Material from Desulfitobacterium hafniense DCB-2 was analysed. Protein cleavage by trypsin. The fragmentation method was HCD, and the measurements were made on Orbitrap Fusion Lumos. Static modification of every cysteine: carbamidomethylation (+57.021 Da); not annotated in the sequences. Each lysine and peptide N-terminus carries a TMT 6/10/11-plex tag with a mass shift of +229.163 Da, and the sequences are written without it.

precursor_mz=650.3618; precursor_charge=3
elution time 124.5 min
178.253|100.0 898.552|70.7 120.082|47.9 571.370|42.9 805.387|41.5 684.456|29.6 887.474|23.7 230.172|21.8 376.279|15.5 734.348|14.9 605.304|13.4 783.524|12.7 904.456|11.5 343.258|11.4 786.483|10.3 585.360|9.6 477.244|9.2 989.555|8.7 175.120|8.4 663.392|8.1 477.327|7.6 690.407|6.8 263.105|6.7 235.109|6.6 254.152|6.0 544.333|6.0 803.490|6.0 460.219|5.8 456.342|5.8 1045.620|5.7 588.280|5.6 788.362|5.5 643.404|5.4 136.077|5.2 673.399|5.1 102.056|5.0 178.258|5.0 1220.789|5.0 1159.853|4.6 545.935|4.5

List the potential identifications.
LLDLVDFVAEQNSTR - high

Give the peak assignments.
102.056 (immonium E) | 120.082 (immonium F) | 175.120 (y1+) | 230.172 (intact tag) | 235.109 (int. DF-CO) | 263.105 (int. DF) | 343.258 (b1+) | 456.342 (b2+) | 460.219 (y4-NH3+) | 477.244 (y4+) | 571.370 (b3+) | 588.280 (y5-NH3+) | 605.304 (y5+) | 684.456 (b4+) | 734.348 (y6+) | 783.524 (b5+) | 788.362 (y7-NH3+) | 805.387 (y7+) | 898.552 (b6+) | 904.456 (y8+) | 1045.620 (b7+)